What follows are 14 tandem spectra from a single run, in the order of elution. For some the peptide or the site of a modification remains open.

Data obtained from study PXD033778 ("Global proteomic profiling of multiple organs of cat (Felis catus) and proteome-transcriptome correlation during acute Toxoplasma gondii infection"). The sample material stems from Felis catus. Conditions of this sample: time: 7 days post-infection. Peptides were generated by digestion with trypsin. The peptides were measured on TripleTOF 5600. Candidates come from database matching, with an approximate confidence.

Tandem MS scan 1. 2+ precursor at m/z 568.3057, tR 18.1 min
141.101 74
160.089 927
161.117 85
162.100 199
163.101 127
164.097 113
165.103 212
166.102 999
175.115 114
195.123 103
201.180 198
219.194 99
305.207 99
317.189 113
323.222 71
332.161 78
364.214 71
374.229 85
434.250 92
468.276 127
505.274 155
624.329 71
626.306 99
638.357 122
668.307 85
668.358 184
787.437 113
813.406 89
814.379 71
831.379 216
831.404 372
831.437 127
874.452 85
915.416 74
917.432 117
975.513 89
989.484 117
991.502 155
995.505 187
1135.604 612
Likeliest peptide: (itraq8)-YYGVSSR - 90%
Peak labels:
prec 1135.604
y5 505.274
b1 468.276
b4 787.437
b5 874.452
y3-NH3 332.161

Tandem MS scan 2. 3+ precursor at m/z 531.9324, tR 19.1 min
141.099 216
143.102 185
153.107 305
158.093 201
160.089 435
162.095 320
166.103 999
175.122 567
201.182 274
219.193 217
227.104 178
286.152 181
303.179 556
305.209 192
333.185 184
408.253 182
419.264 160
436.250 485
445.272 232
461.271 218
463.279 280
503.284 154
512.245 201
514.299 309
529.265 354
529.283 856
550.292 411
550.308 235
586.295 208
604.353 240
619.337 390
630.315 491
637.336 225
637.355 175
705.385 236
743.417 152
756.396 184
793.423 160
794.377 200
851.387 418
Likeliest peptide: (itraq8)-MNEDGLTPEQR - 99%
Peak labels:
y1 175.122
y2 303.179
y5 630.315
b1 436.250
b5 851.387
b2 550.292
y4 529.265
y4-NH3 512.245
y1-NH3 158.093
b4 794.377
a1 408.253
y2-NH3 286.152
y6 743.417

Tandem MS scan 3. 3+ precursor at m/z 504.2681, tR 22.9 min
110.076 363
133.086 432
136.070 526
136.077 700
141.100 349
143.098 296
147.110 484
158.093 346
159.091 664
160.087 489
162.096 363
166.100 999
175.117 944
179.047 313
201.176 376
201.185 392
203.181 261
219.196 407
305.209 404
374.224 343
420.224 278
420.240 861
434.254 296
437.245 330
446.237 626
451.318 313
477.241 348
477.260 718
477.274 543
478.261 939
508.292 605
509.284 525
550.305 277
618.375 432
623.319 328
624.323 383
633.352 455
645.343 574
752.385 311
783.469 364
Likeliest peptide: (itraq8)-NERSSRSQSR - 90%
Peak labels:
y1 175.117
y5 633.352
y4 477.241
y1-NH3 158.093

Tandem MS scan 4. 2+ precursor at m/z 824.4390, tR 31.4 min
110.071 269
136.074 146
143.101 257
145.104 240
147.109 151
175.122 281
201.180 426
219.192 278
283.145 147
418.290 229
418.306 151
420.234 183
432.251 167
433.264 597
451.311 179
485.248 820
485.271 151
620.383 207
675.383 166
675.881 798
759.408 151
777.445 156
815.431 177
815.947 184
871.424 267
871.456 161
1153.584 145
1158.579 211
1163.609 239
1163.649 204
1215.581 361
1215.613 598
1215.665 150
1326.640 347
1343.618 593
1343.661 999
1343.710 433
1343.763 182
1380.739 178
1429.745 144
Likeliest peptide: (itraq8)-QGSTVTLGDFYR - 90%
Peak labels:
y3 485.248
y11 1215.613
b1 433.264
y1 175.122
y7 871.424
b9 1163.609
y10 1158.579
prec-H2O^2 815.431
b5 777.445
imm. Y 136.074

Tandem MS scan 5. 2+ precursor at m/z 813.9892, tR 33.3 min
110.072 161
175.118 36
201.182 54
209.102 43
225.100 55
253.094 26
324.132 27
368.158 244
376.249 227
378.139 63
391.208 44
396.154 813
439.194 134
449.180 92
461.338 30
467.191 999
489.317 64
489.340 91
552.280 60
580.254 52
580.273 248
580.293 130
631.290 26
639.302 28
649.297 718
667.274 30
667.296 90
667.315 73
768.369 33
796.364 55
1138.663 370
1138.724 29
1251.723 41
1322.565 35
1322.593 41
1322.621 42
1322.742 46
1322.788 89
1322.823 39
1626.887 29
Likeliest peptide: (itraq8)-AIPNQGEILVIR - 60%
Peak labels:
y10 1138.663
b1 376.249
b2 489.340
b10-NH3 1322.742
y11 1251.723
y1 175.118
a2 461.338

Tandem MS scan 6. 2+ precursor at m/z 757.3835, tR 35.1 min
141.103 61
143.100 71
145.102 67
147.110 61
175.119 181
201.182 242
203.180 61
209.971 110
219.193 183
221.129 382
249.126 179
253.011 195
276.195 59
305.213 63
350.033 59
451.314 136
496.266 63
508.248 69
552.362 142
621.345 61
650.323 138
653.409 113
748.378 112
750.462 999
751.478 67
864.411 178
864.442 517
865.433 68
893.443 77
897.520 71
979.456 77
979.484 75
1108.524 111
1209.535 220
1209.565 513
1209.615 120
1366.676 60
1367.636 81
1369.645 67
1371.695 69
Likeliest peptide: (itraq8)-TEDGWIFGER - 99%
Peak labels:
y7 864.442
y1 175.119
b3 650.323
prec-H2O^2 748.378
y9 1108.524
y8 979.456
b5 893.443
y4 508.248
intact tag 305.213
y5 621.345

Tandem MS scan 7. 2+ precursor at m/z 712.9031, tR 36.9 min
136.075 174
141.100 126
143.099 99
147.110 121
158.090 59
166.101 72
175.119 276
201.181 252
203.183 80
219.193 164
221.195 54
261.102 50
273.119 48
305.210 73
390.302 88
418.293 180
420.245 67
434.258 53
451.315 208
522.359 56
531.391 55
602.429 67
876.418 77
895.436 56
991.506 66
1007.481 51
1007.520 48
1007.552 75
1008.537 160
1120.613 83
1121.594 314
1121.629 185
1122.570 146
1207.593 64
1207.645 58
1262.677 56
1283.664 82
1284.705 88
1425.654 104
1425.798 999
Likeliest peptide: (itraq8)-LLAAEGLYDR - 90%
Peak labels:
y1 175.119
b1 418.293
imm. Y 136.075
a1 390.302
y8-H2O 876.418
b3 602.429
y1-NH3 158.090
b2 531.391
y9 1007.520
y2-NH3 273.119

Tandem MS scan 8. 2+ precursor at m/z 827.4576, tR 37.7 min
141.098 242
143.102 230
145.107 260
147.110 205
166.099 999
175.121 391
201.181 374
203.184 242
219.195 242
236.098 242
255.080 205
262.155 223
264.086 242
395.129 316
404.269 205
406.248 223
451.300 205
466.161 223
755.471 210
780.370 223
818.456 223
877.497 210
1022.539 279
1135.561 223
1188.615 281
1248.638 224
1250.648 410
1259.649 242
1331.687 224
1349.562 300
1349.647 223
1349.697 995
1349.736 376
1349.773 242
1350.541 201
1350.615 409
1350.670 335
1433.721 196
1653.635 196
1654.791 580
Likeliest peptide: (itraq8)-TLLLEFQNESR - 90%
Peak labels:
y1 175.121
y10 1248.638
y2 262.155
y6 780.370
prec-H2O^2 818.456
y9 1135.561

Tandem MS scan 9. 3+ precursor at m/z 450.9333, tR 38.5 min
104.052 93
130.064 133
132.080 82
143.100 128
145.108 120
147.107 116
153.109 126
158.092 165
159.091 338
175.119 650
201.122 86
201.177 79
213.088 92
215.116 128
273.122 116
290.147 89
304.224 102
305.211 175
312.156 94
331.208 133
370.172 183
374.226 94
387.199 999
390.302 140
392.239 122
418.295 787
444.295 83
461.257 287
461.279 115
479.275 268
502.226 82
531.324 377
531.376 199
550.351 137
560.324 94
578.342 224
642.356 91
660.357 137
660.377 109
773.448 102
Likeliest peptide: (itraq8)-SSVLESLVGR - 99%
Peak labels:
y1 175.119
y5 531.324
b2 479.275
b3 578.342
intact tag 305.211
y1-NH3 158.092
a3 550.351
y3 331.208
y2-NH3 215.116
b1 392.239
y6 660.377
y7 773.448
b3-H2O 560.324
y6-H2O 642.356
y4 444.295

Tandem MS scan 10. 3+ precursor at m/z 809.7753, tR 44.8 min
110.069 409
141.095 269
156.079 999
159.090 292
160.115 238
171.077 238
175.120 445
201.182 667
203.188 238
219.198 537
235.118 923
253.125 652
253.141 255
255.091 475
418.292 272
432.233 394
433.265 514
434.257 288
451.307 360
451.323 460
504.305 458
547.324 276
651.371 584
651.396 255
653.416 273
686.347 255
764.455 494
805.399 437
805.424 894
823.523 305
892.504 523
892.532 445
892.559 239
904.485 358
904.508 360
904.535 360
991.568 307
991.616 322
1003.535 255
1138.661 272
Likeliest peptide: (itraq8)-ELEEVVTSAVQQETEK(itraq8) - 90%
Peak labels:
b4 805.424
y1 451.323
b5 904.485
b1 434.257

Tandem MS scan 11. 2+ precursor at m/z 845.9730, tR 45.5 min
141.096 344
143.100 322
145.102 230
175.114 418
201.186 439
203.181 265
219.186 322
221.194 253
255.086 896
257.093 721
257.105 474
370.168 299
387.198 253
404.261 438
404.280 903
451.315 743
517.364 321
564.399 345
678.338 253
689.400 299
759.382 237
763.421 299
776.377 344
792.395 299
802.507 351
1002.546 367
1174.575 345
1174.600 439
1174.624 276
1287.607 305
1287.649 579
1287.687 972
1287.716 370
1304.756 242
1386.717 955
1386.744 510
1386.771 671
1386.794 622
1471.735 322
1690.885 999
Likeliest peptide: (itraq8)-VLGDLIFNQPDR - 99%
Peak labels:
y11 1287.687
b1 404.280
b9-NH3 1287.716
y8 1002.546
b5 802.507
y10 1174.575
y6 776.377
b2 517.364
y3-NH3 370.168
y3 387.198
b9 1304.756

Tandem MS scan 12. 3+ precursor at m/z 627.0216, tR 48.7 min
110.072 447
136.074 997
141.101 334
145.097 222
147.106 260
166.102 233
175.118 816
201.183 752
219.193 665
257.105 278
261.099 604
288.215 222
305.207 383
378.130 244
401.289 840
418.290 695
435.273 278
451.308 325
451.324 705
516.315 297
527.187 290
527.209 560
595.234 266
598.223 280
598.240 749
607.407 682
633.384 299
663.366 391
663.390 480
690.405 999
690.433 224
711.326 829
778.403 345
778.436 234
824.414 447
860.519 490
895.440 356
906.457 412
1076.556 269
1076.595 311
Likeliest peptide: (itraq8)-ISQGLGLQDFDLIR - 99%
Peak labels:
b4 690.405
y3 401.289
y1 175.118
b1 418.290
b6 860.519
y5 663.390
y7 906.457
y6 778.403
b3 633.384
y4 516.315
y9 1076.556
int DFD 378.130

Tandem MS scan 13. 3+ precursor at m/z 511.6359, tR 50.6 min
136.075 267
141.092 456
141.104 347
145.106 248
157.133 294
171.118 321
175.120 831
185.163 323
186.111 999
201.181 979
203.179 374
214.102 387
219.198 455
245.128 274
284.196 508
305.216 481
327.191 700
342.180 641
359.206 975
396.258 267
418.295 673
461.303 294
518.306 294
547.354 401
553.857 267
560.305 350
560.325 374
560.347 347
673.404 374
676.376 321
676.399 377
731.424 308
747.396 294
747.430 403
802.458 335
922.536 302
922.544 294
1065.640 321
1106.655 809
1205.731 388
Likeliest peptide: (itraq8)-LEEAILGSIGAR - 99%
Peak labels:
y1 175.120
b1 418.295
b4 747.430
y7 673.404
y6 560.305
b3 676.376

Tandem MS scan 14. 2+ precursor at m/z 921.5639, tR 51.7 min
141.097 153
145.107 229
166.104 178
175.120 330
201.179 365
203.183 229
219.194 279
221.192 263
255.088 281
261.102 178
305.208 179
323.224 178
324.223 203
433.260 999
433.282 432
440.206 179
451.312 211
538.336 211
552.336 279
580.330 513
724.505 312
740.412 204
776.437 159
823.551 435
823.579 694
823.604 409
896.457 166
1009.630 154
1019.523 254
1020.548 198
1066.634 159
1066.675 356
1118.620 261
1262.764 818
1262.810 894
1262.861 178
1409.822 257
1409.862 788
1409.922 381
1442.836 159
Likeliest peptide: (itraq8)-QFPVGADVPLLILR - 99%
Peak labels:
y12 1262.764
y13 1409.862
y7 823.579
b2 580.330
y10 1066.675
y1 175.120
y6 724.505
a2 552.336
b8 1118.620
y9 1009.630